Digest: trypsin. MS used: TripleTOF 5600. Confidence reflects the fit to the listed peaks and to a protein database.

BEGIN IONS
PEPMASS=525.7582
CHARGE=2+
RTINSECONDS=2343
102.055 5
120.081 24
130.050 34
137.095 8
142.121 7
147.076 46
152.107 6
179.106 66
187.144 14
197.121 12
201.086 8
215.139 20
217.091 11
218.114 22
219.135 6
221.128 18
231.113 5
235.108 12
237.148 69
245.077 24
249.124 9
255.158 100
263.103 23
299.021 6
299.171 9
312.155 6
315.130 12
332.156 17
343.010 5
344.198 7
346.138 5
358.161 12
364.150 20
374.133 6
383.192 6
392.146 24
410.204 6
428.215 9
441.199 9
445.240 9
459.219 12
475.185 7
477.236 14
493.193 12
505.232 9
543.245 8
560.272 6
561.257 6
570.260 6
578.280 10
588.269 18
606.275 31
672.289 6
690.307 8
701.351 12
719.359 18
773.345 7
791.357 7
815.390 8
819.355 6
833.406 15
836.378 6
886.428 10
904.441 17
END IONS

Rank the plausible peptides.
LTFDEINAQ [almost certain, 99%]

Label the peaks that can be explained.
- imm(E), 102.055
- imm(F), 120.081
- y1-NH3, 130.050
- y1, 147.076
- a2, 187.144
- y2-NH3, 201.086
- b2, 215.139
- y2, 218.114
- internal TF-CO, 221.128
- internal TF-H2O, 231.113
- internal FD-CO, 235.108
- internal DE, 245.077
- internal TF, 249.124
- internal FD, 263.103
- internal INA, 299.171
- y3-NH3, 315.130
- y3, 332.156
- b3-H2O, 344.198
- internal TFD-H2O, 346.138
- internal DEI, 358.161
- internal TFD, 364.150
- internal FDE-H2O, 374.133
- internal FDE, 392.146
- y4-NH3, 428.215
- y4, 445.240
- b4-H2O, 459.219
- b4, 477.236
- internal TFDE, 493.193
- internal FDEI, 505.232
- a5, 578.280
- b5-H2O, 588.269
- b5, 606.275
- y6-NH3, 672.289
- b6-H2O, 701.351
- b6, 719.359
- b7-H2O, 815.390
- y7-NH3, 819.355
- b7, 833.406
- y7, 836.378
- b8-H2O, 886.428
- b8, 904.441

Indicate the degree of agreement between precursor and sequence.
m/z calculated: 525.7587. Resulting error: -1.0 ppm.

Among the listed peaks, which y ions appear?
y1, y2, y3, y4 and y7.

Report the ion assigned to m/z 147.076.
The ion y1 gives the peak at m/z 147.076; it corresponds to the last residue (Q), charge 1+.